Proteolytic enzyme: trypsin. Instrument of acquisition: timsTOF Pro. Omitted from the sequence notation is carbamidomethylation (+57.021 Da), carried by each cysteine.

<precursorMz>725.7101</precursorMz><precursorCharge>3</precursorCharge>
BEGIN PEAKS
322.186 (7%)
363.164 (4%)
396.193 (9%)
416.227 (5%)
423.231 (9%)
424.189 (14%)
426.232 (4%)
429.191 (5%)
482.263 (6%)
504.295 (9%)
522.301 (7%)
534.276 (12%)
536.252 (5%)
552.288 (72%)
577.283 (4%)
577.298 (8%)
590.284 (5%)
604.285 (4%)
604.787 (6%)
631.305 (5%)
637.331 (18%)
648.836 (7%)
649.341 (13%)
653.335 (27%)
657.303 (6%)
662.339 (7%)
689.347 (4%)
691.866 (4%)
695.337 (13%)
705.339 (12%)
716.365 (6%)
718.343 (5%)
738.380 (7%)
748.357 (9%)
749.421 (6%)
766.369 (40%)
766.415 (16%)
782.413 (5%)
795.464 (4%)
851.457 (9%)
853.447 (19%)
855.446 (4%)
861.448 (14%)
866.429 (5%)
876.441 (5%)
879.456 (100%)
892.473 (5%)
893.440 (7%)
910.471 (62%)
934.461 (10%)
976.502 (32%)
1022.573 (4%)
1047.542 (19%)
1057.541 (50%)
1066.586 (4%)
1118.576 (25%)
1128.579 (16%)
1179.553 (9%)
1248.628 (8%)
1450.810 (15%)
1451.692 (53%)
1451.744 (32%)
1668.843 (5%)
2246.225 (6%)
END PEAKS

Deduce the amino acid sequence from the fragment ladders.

The uncharged mass of the precursor at m/z 725.7101 (3+) is 2174.108 Da.

For the y series, read from the C-terminus and start from water plus a proton (19.018):
y? 552.288: +533.270 = an unresolved gap
y? 653.335: +101.047 = T
y? 766.415: +113.080 = L/I
y? 853.447: +87.032 = S
y? 910.471: +57.024 = G
y? 1057.541: +147.070 = F
y? 1128.579: +71.038 = A
Going from the last y ion to the whole peptide (MH+): 1046.54 = an unresolved gap

b series, read from the N-terminus, starting from a proton (1.007):
b? 322.186: +321.179 = an unresolved gap
b? 423.231: +101.045 = T
b? 522.301: +99.070 = V
b? 637.331: +115.030 = D
b? 766.369: +129.038 = E
b? 879.456: +113.087 = L/I
b? 976.502: +97.046 = P
b? 1047.542: +71.040 = A
b? 1118.576: +71.034 = A

That gives <321.179>TVDELPAAFGSLT<533.270>; these steps do not settle the rest. Read L as L or I.

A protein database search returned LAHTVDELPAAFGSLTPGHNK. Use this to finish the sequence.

321.179 = LAH (calculated 321.180)
533.270 = PGHNK (calculated 533.271)
Its calculated mass is 2174.112 Da, and the precursor gives 2174.108.

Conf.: 99%
Peak assignments:
322.186	b3
363.164	int AFGS
423.231	b4
504.295	b5-18
522.301	b5
552.288	y5
637.331	b6
648.836	y13^2
653.335	y6
738.380	a7
748.357	b7-18
766.369	b7
766.415	y7
851.457	a8
853.447	y8
861.448	b8-18
879.456	b8
892.473	y9-18
893.440	y9-17
910.471	y9
976.502	b9
1047.542	b10
1057.541	y10
1118.576	b11
1128.579	y11